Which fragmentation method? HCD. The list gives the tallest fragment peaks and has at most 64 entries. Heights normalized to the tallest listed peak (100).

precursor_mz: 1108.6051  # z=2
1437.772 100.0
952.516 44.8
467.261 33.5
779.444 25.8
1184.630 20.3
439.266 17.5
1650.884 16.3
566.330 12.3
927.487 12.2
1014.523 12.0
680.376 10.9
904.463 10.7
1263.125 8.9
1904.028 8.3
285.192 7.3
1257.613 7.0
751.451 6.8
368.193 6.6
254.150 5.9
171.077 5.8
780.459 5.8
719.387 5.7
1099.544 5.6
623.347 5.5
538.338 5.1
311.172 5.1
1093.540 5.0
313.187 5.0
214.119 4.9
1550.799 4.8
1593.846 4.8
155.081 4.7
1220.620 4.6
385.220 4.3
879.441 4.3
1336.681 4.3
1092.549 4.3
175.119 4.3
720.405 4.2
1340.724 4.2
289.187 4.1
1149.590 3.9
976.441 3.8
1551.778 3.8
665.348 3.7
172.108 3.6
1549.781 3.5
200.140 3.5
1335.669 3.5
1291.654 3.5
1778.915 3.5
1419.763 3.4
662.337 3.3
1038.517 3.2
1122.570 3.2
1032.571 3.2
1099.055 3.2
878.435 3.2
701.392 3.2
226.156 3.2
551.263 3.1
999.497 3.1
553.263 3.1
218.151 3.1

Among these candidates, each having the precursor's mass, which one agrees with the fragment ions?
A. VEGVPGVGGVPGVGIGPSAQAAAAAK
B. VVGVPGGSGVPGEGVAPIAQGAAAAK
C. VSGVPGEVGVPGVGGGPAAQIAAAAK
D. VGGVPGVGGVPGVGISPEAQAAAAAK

(D)
How many b and y ions does each candidate match? 3 for A, 6 for B, 2 for C and 20 for D.

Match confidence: 99%
Marked peaks: 155.081 = internal PG | 200.140 = y2-H2O | 214.119 = b3 | 218.151 = y2 | 254.150 = internal GVP | 285.192 = a4 | 289.187 = y3 | 311.172 = internal GGVP | 313.187 = b4 | 368.193 = internal PGVGG | 439.266 = a6 | 467.261 = b6 | 538.338 = a7 | 566.330 = b7 | 623.347 = b8 | 680.376 = b9 | 701.392 = y8 | 719.387 = y16^2 | 751.451 = a10 | 779.444 = b10 | 927.487 = y10 | 952.516 = y22^2 | 1014.523 = y11 | 1184.630 = y13 | 1340.724 = y15 | 1419.763 = y16-H2O | 1437.772 = y16 | 1593.846 = y18 | 1650.884 = y19 | 1904.028 = y22